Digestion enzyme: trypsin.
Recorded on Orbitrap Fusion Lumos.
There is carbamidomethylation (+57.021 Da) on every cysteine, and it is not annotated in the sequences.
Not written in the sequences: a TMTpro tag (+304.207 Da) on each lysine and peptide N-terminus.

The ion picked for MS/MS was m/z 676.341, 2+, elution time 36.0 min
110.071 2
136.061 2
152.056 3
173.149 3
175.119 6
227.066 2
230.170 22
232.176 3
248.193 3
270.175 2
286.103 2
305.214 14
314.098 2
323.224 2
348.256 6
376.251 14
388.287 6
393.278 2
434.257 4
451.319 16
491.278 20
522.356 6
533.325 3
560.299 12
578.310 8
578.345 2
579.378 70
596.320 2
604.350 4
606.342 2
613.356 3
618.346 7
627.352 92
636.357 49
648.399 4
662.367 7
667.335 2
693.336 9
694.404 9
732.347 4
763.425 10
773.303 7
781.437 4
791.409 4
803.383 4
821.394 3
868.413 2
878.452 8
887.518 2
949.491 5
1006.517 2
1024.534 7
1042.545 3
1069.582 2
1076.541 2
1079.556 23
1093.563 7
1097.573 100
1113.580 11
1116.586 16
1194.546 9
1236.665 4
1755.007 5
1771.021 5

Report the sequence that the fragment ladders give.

Precursor (2+) at m/z 676.341: neutral mass 1350.667 Da.

y ions: C-terminus first, starting mass water plus a proton (19.018):
y1 451.319: +432.301 = K(+304.21)
y2 522.356: +71.037 = A
y3 579.378: +57.022 = G
y4 694.404: +115.026 = D
From the final y ion to the whole peptide (MH+): 657.27 = unidentified residues

b ladder, starting at 1.007 for a proton, read from the N-terminus:
b1 376.251: +375.244 = A with the terminal +304.21
b2 491.278: +115.027 = D
b? 773.303: +282.025 = unidentified residues
MH+ less water exceeds the last b ion by 560.36, corresponding to a mass that would fit K(+304.21) + Q

Given the precursor mass, the b ion at 491.278 and the y ion at 694.404 break bonds that are 167.00 apart: S(+79.97)

The spectrum matches ADS(ph)DGAK, whose calculated mass is 1350.668 Da.

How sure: 0.99
Labelled peaks:
| m/z | ion |
|---|---|
| 305.214 | whole tag |
| 348.256 | a1 |
| 376.251 | b1 |
| 451.319 | y1 |
| 491.278 | b2 |
| 522.356 | y2 |
| 560.299 | b3-H3PO4 |
| 579.378 | y3 |
| 627.352 | precursor-H3PO4(2+) |
| 667.335 | precursor-H2O(2+) |
| 694.404 | y4 |
| 732.347 | b5-H3PO4 |
| 763.425 | y5-H3PO4 |
| 773.303 | b4 |
| 803.383 | b6-H3PO4 |
| 878.452 | y6-H3PO4 |